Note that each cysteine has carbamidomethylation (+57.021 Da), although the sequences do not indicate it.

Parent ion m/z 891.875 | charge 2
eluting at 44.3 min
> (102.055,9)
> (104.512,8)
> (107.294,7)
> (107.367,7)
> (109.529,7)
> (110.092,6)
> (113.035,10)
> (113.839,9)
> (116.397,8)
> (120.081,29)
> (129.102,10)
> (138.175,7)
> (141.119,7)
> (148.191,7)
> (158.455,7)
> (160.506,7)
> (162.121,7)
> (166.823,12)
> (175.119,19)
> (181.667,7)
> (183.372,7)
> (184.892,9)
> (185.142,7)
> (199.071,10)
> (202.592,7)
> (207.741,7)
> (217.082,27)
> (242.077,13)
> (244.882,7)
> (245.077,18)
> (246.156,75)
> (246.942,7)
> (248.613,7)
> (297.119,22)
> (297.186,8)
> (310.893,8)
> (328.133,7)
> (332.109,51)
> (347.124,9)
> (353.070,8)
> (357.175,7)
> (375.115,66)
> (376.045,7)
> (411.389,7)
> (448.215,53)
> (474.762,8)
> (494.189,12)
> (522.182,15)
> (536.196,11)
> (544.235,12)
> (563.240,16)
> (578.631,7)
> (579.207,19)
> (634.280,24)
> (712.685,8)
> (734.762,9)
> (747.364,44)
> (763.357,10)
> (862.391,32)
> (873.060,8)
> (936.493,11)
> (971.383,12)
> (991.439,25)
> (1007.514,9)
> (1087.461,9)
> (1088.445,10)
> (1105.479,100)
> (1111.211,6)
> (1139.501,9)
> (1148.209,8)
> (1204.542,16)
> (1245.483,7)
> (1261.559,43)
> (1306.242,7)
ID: (carb)-SEDFGVNEDLADSDAR
Conf.: 0.99
Modifications: carbamylation on the N-terminus
Chemical formula: C71H107N21O33
Explained intensity: 60%
Protein: Annexin A1 (ANXA1, P04083)
Position in protein: 189-204
Measured neutral mass: 1781.735 Da
Residues the ladder does not order: S1-D3, S13-D14
Annotation:
* 102.06 = imm. E
* 120.08 = imm. F
* 175.12 = y1
* 217.08 = internal ED-CO
* 242.08 = b2-H2O
* 245.08 = internal ED
* 246.16 = y2
* 347.12 = a3
* 375.12 = b3
* 448.22 = y4
* 494.19 = a4
* 522.18 = b4
* 544.24 = y10-H2O++
* 563.24 = y5
* 579.21 = b5
* 634.28 = y6
* 747.36 = y7
* 862.39 = y8
* 991.44 = y9
* 1087.46 = y10-H2O
* 1088.45 = y10-NH3
* 1105.48 = y10
* 1204.54 = y11
* 1261.56 = y12

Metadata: Taxon: Homo sapiens. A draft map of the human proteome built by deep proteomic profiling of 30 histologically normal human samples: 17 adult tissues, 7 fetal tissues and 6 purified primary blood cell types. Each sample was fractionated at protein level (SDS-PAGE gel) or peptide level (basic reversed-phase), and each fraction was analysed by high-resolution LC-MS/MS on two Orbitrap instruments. Sample details: clinical group: histologically normal; time: adult; material: adrenal gland; extract: basic reversed-phase peptide fractionation; method: basic reversed-phase fractionation, LTQ Orbitrap Velos; fraction: 29. Peptides were generated by digestion with trypsin. Fragmentation used: HCD.